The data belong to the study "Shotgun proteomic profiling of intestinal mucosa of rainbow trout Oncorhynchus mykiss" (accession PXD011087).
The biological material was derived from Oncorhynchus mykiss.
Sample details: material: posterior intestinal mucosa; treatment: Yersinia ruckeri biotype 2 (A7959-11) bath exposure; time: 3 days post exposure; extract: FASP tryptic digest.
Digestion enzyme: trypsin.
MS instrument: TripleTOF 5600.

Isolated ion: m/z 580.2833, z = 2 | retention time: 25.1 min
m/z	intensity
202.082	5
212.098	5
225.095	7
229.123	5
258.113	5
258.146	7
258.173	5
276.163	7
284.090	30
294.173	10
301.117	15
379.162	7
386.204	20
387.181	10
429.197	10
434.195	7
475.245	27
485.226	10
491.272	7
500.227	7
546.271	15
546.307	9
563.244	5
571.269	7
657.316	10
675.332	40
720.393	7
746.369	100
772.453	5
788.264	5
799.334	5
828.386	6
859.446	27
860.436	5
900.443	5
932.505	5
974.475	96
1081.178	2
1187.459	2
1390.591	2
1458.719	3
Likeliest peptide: GQDLAEAAQEK
Estimated probability: 0.99
Modifications: none
Chemical formula: C47H78N14O20
Mass error: +0.3 ppm
Matched intensity: 72%
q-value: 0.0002
Interpreted peaks: 258.146: y2-H2O | 284.090: b3-NH3 | 301.117: b3 | 386.204: y3-H2O | 387.181: y3-NH3 | 429.197: int(DLAE) | 475.245: y4 | 485.226: b5 | 571.269: precursor-H2O++ | 657.316: y6-H2O | 675.332: y6 | 746.369: y7 | 859.446: y8 | 974.475: y9